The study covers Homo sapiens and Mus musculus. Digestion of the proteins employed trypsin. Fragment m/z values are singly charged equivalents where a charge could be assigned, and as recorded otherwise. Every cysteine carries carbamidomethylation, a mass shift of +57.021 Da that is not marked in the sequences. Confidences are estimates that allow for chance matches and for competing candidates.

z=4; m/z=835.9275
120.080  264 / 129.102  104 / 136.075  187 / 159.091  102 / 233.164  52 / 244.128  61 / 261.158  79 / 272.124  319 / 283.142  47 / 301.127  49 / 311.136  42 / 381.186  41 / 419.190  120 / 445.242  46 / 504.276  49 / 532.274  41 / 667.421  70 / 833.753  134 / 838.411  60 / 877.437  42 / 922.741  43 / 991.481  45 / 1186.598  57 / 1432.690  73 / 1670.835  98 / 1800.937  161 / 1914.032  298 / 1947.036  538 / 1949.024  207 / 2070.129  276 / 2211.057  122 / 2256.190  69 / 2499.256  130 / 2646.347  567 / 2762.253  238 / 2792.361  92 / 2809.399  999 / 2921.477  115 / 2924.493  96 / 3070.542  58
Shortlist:
1. DGVFLYFEDNAGVIVNNKGEMKGSAITGPVAK: 0.90
Modified residues: none
Theoretical neutral mass: 3339.6809 Da
From protein: Large ribosomal subunit protein uL14 (RPL23, P62829)
Position in protein: 92-123
Measured neutral mass: 3339.681 Da
Order taken from the database: D1-V3, E8-A11, G12-V13, V15-K32
Interpreted peaks:
* 1800.937 = y18
* 1914.032 = y19 +I
* 2070.129 = y21 +GV
* 2499.256 = y25
* 833.753 = y25^3
* 2646.347 = y26 +F
* 2809.399 = y27 +Y
* 272.124 = b3 +DGV
* 419.190 = b4 +F
* 532.274 = b5 +L
* 129.102 = y1-H2O
* 667.421 = y7-H2O
* 2792.361 = y27-NH3
* 244.128 = a3
* 504.276 = a5
* 1670.835 = parent^2
* 233.164 = FL-CO internal
* 261.158 = FL internal
* 283.142 = YF-CO internal
* 311.136 = YF internal
* 120.080 = F immonium
* 136.075 = Y immonium